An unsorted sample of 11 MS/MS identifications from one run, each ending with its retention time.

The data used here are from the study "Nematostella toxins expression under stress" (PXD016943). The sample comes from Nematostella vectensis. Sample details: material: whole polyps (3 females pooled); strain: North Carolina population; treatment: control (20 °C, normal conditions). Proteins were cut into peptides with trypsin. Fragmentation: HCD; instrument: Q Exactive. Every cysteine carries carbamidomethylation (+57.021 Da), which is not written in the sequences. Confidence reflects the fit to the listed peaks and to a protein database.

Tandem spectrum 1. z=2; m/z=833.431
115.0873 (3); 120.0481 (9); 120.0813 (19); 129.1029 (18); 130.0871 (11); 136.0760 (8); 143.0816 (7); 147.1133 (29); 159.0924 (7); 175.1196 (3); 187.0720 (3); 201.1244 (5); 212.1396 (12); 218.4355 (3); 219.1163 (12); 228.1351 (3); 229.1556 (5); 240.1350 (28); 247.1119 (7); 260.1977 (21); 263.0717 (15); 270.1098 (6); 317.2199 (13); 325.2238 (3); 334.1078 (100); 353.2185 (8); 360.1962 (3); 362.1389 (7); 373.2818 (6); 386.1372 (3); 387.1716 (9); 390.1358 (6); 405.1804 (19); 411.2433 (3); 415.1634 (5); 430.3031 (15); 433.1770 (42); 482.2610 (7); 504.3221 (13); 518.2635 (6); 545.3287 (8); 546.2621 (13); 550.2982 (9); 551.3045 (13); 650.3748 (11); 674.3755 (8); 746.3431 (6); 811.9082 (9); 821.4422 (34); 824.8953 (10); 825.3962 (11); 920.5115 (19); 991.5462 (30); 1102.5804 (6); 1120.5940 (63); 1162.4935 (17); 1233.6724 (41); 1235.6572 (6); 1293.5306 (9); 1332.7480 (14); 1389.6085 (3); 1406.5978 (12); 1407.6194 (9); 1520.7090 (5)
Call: ADM(+15.99)VIEAVFEDLGIK - 99%
Marked peaks:
* 120.0813 = immonium F
* 129.1029 = y1-H2O
* 130.0871 = y1-NH3
* 147.1133 = y1
* 187.0720 = b2
* 219.1163 = internal-M(+15.99)V-CO
* 247.1119 = internal-M(+15.99)V
* 260.1977 = y2
* 263.0717 = internal-DM(+15.99)
* 270.1098 = b3-CH4SO
* 317.2199 = y3
* 334.1078 = b3
* 360.1962 = internal-M(+15.99)VI
* 362.1389 = internal-DM(+15.99)V
* 405.1804 = a4
* 415.1634 = b4-H2O
* 430.3031 = y4
* 433.1770 = b4
* 482.2610 = b5-CH4SO
* 518.2635 = a5
* 545.3287 = y5
* 546.2621 = b5
* 674.3755 = y6
* 746.3431 = b7
* 821.4422 = y7
* 920.5115 = y8
* 991.5462 = y9
* 1102.5804 = y10-H2O
* 1120.5940 = y10
* 1233.6724 = y11
* 1332.7480 = y12
Recorded at 148.4 min

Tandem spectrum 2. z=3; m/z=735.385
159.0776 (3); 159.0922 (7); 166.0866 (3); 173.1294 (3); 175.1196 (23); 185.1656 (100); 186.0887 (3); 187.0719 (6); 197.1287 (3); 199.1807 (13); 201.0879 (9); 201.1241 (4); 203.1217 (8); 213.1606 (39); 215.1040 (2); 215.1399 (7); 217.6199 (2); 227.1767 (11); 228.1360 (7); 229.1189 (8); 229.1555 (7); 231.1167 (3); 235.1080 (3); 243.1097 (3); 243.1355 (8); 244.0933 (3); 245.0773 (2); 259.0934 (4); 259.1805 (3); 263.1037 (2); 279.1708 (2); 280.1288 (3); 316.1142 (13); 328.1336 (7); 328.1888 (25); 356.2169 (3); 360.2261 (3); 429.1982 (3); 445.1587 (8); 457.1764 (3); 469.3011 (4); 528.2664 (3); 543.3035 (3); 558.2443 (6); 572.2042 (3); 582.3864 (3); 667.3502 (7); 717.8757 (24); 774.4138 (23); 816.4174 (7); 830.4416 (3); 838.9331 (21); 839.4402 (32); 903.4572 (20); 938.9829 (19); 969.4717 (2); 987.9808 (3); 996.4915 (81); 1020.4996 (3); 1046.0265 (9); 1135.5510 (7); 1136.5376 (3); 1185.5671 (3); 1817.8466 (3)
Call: LVDAEEITSFINSLERPDR - 99%
Marked peaks:
* 159.0776 = internal-DA-CO
* 173.1294 = internal-SL-CO
* 175.1196 = y1
* 185.1656 = a2
* 187.0719 = internal-DA
* 197.1287 = internal-IT-H2O
* 201.0879 = internal-AE
* 201.1241 = internal-SL
* 213.1606 = b2
* 215.1040 = internal-VD
* 215.1399 = internal-IT
* 228.1360 = internal-IN
* 235.1080 = internal-SF
* 243.1355 = internal-EI
* 259.0934 = internal-EE
* 316.1142 = internal-DAE
* 328.1888 = b3
* 445.1587 = internal-DAEE
* 528.2664 = b5
* 543.3035 = y4
* 667.3502 = y11^2
* 717.8757 = y12^2
* 774.4138 = y13^2
* 838.9331 = y14^2
* 839.4402 = y14^2 M+1
* 903.4572 = y15^2
* 938.9829 = y16^2
* 969.4717 = y8-NH3
* 987.9808 = y17-NH3^2
* 996.4915 = y17^2
* 1046.0265 = y18^2
Recorded at 139.7 min

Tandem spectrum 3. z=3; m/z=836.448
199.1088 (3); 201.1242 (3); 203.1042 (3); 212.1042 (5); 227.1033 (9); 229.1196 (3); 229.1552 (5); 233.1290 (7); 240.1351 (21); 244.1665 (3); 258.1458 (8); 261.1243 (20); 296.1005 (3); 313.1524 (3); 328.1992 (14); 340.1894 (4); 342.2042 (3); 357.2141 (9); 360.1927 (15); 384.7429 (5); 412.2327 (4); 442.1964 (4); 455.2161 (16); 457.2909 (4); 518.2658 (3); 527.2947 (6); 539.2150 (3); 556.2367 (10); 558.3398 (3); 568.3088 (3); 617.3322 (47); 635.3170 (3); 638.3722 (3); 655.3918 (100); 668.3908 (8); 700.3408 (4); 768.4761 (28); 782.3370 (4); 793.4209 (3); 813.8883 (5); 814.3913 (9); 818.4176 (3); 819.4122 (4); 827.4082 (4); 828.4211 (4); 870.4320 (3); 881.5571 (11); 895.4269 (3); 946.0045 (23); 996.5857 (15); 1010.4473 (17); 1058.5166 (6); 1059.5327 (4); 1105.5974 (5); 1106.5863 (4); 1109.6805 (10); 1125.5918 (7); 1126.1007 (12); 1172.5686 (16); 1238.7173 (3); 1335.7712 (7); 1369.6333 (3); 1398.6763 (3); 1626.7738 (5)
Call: KEPYVPNTENPELDILPTGRPK - 99%
Marked peaks:
* 199.1088 = internal-PT
* 201.1242 = internal-LD-CO
* 212.1042 = internal-PN
* 227.1033 = internal-EP
* 229.1196 = internal-LD
* 233.1290 = internal-PY-CO
* 240.1351 = b2-H2O
* 244.1665 = y2
* 258.1458 = b2
* 261.1243 = internal-PY
* 313.1524 = internal-PNT
* 328.1992 = y6^2
* 340.1894 = internal-PEL
* 342.2042 = internal-LDI
* 360.1927 = internal-PYV
* 384.7429 = y7^2
* 412.2327 = internal-PTGR
* 442.1964 = internal-PNTE
* 455.2161 = internal-PELD
* 457.2909 = y4
* 518.2658 = b4
* 556.2367 = internal-PNTEN
* 558.3398 = y5
* 617.3322 = b5
* 635.3170 = b11^2
* 638.3722 = y6-NH3
* 655.3918 = y6
* 668.3908 = y12^2
* 768.4761 = y7
* 813.8883 = b14^2
* 814.3913 = b14^2 M+1
* 828.4211 = b7
* 870.4320 = b15^2
* 881.5571 = y8
* 946.0045 = y17^2
* 996.5857 = y9
* 1058.5166 = b9
* 1109.6805 = y10
* 1125.5918 = y20^2
* 1126.1007 = y20^2 M+1
* 1172.5686 = b10
* 1238.7173 = y11
* 1335.7712 = y12
* 1398.6763 = b12
* 1626.7738 = b14
Recorded at 84.4 min

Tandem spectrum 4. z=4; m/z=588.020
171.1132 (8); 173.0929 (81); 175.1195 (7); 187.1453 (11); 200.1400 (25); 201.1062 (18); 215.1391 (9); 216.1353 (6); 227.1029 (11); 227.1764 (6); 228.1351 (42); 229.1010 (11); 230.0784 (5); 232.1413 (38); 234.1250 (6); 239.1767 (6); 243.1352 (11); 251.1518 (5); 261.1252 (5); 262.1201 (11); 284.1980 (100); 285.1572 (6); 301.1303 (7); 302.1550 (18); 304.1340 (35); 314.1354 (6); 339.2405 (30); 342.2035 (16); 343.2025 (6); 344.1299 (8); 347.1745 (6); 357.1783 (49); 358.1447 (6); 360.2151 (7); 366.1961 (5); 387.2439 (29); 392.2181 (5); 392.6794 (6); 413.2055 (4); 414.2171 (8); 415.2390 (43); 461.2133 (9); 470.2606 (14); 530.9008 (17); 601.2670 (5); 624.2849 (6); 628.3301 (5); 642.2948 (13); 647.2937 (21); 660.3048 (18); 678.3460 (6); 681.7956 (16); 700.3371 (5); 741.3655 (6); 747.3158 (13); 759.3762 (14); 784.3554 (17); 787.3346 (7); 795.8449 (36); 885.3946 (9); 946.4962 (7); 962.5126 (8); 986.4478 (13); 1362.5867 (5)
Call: SKMPESVPMDNFTTHWNDGR - 99%
Marked peaks:
* 175.1195 = y1
* 216.1353 = b2
* 232.1413 = y2
* 262.1201 = y6^3
* 314.1354 = internal-PES
* 344.1299 = internal-PMD
* 347.1745 = b3
* 358.1447 = internal-MPE
* 392.6794 = y6^2
* 413.2055 = internal-PESV
* 461.2133 = y4
* 530.9008 = y13^3
* 624.2849 = y10^2
* 642.2948 = b6-H2O
* 647.2937 = y5
* 660.3048 = b6
* 681.7956 = y11^2
* 741.3655 = b7-H2O
* 747.3158 = y12^2
* 759.3762 = b7
* 784.3554 = y6
* 787.3346 = y13-NH3^2
* 795.8449 = y13^2
* 885.3946 = y7
* 986.4478 = y8
* 1362.5867 = y11
Recorded at 84.1 min

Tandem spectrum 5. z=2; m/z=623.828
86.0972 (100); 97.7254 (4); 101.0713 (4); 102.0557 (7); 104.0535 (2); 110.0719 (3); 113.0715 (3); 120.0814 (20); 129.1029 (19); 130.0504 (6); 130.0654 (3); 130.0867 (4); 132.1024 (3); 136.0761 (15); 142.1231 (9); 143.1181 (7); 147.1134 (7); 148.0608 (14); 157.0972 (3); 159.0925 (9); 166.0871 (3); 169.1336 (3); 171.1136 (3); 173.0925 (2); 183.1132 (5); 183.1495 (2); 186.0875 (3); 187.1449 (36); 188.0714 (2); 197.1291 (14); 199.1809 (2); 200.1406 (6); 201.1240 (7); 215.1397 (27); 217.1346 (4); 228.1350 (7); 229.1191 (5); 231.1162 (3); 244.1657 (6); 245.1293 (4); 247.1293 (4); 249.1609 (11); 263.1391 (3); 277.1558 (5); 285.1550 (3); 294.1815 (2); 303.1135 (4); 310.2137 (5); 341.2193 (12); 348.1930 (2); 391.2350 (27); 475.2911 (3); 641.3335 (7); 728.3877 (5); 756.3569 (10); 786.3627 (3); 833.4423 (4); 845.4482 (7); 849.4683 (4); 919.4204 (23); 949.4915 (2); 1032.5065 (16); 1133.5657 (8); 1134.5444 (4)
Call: ITIYDSYPFK - 99%
Marked peaks:
* 86.0972 = immonium L/I
* 120.0814 = immonium F
* 129.1029 = y1-H2O
* 130.0867 = y1-NH3
* 136.0761 = immonium Y
* 147.1134 = y1
* 187.1449 = a2
* 197.1291 = b2-H2O
* 215.1397 = b2
* 217.1346 = internal-PF-CO
* 245.1293 = internal-PF
* 277.1558 = y2-NH3
* 294.1815 = y2
* 310.2137 = b3-H2O
* 391.2350 = y3
* 641.3335 = y5
* 756.3569 = y6
* 919.4204 = y7
* 1032.5065 = y8
* 1133.5657 = y9
Recorded at 100.2 min

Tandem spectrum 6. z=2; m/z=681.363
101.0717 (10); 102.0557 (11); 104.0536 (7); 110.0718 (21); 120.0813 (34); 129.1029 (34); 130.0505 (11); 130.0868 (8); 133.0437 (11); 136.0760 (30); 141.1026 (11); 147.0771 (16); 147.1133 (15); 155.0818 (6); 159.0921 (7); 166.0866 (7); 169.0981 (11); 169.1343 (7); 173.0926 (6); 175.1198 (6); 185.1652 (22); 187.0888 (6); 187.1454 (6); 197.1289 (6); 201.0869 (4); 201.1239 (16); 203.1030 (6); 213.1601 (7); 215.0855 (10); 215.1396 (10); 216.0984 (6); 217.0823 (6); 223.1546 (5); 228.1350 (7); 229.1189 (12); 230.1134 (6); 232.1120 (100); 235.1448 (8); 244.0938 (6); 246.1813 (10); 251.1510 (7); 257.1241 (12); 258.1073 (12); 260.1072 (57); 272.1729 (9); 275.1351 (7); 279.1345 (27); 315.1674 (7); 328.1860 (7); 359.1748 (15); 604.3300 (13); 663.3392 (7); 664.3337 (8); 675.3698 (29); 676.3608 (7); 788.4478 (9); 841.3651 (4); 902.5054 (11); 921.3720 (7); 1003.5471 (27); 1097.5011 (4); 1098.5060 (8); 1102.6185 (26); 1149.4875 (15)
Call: CVVTNIAGSVDVK - 99%
Marked peaks:
* 129.1029 = y1-H2O
* 130.0868 = y1-NH3
* 133.0437 = a1
* 147.1133 = y1
* 216.0984 = internal-AGS
* 232.1120 = a2
* 246.1813 = y2
* 260.1072 = b2
* 315.1674 = internal-VTN
* 359.1748 = b3
* 604.3300 = y6
* 675.3698 = y7
* 788.4478 = y8
* 902.5054 = y9
* 1003.5471 = y10
* 1098.5060 = b11-H2O
* 1102.6185 = y11
Recorded at 78.8 min

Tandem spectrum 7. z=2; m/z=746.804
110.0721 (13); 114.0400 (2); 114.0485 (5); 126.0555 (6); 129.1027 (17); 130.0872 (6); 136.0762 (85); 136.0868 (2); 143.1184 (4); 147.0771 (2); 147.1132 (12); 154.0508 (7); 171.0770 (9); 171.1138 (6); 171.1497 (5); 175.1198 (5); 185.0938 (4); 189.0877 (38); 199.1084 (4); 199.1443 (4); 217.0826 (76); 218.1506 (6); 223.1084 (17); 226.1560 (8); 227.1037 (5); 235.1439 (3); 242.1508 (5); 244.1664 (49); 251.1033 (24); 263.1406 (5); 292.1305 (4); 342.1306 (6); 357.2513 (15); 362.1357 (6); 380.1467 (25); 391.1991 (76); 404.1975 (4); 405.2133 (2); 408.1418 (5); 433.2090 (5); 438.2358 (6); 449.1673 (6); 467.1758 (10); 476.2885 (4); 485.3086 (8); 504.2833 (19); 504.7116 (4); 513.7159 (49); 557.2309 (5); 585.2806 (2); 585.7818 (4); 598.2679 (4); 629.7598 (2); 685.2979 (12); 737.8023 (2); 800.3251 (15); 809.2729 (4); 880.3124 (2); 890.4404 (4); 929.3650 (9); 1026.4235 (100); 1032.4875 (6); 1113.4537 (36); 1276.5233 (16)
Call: SEYSPEDSCGYAK - 99%
Marked peaks:
* 129.1027 = y1-H2O
* 130.0872 = y1-NH3
* 136.0762 = immonium Y
* 147.1132 = y1
* 185.0938 = internal-SP
* 189.0877 = a2
* 199.1084 = internal-PE-CO
* 217.0826 = b2
* 218.1506 = y2
* 223.1084 = internal-YS-CO
* 227.1037 = internal-PE
* 251.1033 = internal-YS
* 292.1305 = internal-GYA
* 342.1306 = internal-PED
* 362.1357 = b3-H2O
* 380.1467 = b3
* 438.2358 = y4
* 449.1673 = b4-H2O
* 467.1758 = b4
* 504.7116 = y9-H2O^2
* 513.7159 = y9^2
* 557.2309 = y10^2
* 598.2679 = y5
* 629.7598 = y11-H2O^2
* 685.2979 = y6
* 737.8023 = parent-H2O^2
* 800.3251 = y7
* 929.3650 = y8
* 1026.4235 = y9
* 1113.4537 = y10
* 1276.5233 = y11
Recorded at 43.6 min

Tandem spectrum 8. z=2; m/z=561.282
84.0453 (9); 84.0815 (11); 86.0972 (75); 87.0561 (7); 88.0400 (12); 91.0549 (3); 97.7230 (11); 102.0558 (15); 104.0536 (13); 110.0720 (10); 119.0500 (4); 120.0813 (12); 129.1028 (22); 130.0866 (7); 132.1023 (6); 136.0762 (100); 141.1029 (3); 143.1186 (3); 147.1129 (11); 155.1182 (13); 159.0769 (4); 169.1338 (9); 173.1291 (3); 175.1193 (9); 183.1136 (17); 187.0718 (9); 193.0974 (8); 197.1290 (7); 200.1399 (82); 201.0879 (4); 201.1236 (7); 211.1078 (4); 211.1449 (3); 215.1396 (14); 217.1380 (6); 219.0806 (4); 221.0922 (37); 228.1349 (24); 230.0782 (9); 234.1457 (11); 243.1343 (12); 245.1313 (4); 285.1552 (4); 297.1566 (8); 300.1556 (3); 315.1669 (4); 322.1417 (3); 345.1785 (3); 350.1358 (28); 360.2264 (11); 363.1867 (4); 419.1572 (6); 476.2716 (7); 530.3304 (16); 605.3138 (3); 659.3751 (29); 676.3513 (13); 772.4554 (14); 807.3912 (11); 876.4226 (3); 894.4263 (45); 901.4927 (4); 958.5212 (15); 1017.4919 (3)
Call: NLSMAELESK - 99%
Marked peaks:
* 84.0453 = immonium E-H2O
* 84.0815 = immonium K-NH3
* 86.0972 = immonium L/I
* 87.0561 = a1
* 102.0558 = immonium E
* 104.0536 = immonium M
* 129.1028 = y1-H2O
* 130.0866 = y1-NH3
* 147.1129 = y1
* 200.1399 = a2
* 211.1078 = b2-NH3
* 228.1349 = b2
* 234.1457 = y2
* 297.1566 = b3-H2O
* 315.1669 = b3
* 345.1785 = y3-H2O
* 363.1867 = y3
* 419.1572 = internal-SMAE
* 476.2716 = y4
* 605.3138 = y5
* 676.3513 = y6
* 807.3912 = y7
* 894.4263 = y8
Recorded at 71.8 min

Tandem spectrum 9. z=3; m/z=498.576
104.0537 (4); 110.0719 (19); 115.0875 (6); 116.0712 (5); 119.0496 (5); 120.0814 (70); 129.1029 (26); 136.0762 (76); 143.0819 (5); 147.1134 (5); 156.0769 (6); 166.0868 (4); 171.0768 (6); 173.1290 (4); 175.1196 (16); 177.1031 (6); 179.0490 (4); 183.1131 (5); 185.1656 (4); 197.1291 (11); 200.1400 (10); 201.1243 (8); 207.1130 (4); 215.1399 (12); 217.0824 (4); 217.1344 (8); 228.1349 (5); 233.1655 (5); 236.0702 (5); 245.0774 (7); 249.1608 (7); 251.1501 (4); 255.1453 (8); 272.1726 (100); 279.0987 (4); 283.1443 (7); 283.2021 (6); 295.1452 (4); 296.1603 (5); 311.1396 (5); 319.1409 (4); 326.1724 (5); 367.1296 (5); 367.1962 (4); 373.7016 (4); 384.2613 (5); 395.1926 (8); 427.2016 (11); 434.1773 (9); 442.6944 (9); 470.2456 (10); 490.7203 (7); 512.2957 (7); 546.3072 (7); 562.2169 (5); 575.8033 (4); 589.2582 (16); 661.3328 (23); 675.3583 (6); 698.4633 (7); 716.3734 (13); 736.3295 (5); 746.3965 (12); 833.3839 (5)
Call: KVGNFDPFSDDPR - 99%
Marked peaks:
* 120.0814 = immonium F
* 175.1196 = y1
* 255.1453 = y2-NH3
* 272.1726 = y2
* 319.1409 = internal-GNF
* 546.3072 = b5
* 562.2169 = internal-PFSDD
* 589.2582 = y5
* 661.3328 = b6
* 736.3295 = y6
* 833.3839 = y7
Recorded at 77.8 min

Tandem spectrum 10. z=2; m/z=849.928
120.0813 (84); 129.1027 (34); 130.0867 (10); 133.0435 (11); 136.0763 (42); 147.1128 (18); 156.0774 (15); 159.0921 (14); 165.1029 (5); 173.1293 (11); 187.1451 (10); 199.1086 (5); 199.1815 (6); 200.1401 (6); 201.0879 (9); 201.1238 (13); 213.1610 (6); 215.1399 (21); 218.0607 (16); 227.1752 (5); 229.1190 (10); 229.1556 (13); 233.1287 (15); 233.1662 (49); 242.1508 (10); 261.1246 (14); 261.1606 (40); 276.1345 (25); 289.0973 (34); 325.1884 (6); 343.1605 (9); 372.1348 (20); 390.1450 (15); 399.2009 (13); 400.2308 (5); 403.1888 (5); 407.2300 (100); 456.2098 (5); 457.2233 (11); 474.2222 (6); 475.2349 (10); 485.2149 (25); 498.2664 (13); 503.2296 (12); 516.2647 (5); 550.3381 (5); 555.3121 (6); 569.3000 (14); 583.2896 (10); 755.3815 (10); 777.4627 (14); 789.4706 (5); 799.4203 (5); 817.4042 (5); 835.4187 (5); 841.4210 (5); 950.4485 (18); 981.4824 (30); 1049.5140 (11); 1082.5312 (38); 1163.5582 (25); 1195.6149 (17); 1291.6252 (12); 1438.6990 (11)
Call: IFFQNVDEDAIPYK - 99%
Marked peaks:
* 120.0813 = immonium F
* 129.1027 = y1-H2O
* 130.0867 = y1-NH3
* 136.0763 = immonium Y
* 147.1128 = y1
* 233.1287 = internal-PY-CO
* 233.1662 = a2
* 261.1246 = internal-PY
* 261.1606 = b2
* 276.1345 = internal-FQ
* 407.2300 = y3
* 817.4042 = y7-H2O
* 835.4187 = y7
* 841.4210 = parent-NH3^2
* 950.4485 = y8
* 1049.5140 = y9
* 1163.5582 = y10
* 1291.6252 = y11
* 1438.6990 = y12
Recorded at 107.7 min

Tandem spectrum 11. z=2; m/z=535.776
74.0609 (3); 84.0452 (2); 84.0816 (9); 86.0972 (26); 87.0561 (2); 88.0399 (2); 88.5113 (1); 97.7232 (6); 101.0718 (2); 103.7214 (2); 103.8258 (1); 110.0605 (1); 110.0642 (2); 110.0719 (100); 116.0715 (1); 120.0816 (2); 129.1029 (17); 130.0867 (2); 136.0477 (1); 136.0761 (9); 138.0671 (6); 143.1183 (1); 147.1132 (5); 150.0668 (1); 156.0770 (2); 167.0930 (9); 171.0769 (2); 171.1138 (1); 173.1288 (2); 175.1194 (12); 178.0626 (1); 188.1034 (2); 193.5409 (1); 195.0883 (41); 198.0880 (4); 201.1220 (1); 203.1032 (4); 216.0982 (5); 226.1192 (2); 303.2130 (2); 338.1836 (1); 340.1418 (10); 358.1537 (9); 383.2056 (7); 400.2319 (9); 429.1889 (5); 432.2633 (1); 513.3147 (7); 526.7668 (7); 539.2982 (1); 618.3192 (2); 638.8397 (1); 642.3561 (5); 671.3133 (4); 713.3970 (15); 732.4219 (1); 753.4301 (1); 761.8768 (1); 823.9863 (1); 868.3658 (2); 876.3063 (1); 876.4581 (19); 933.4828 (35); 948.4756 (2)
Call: HGYAELPQR - 99%
Marked peaks:
* 84.0452 = immonium E-H2O
* 86.0972 = immonium L/I
* 101.0718 = immonium Q
* 110.0719 = immonium H
* 136.0761 = immonium Y
* 167.0930 = a2
* 175.1194 = y1
* 195.0883 = b2
* 226.1192 = internal-PQ
* 340.1418 = b3-H2O
* 358.1537 = b3
* 383.2056 = y3-NH3
* 400.2319 = y3
* 429.1889 = b4
* 513.3147 = y4
* 526.7668 = parent-H2O^2
* 642.3561 = y5
* 671.3133 = b6
* 713.3970 = y6
* 876.4581 = y7
* 933.4828 = y8
Recorded at 39.1 min